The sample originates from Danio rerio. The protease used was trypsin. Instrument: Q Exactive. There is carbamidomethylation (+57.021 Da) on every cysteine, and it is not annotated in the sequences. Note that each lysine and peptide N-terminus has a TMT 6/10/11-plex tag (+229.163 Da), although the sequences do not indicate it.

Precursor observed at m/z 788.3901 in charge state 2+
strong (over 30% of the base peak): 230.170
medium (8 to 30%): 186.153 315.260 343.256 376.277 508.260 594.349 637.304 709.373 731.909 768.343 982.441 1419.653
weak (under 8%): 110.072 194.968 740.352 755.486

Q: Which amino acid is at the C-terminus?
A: Lysine, symbol K.

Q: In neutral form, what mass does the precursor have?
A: 1574.766 Da, where the mass equals 2 times (m/z − 1.00728).

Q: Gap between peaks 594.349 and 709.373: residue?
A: The difference is 115.024, which corresponds to aspartate (D), residue mass 115.027.

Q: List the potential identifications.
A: YDEMVDSMK (almost certain, 99%)

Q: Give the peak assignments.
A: 230.170 = cleaved tag, 376.277 = y1+, 508.260 = b2+, 594.349 = y3+, 637.304 = b3+, 709.373 = y4+, 740.352 = a4+, 768.343 = b4+, 982.441 = b6+

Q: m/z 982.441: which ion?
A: That peak, m/z 982.441, is b6+: the first 6 residues (YDEMVD), charge 1+.

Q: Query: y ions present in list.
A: y1, y3 and y4.

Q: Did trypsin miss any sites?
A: No missed cleavages.

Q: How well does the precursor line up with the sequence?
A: The expected m/z is 788.3936, making the error -4.4 ppm.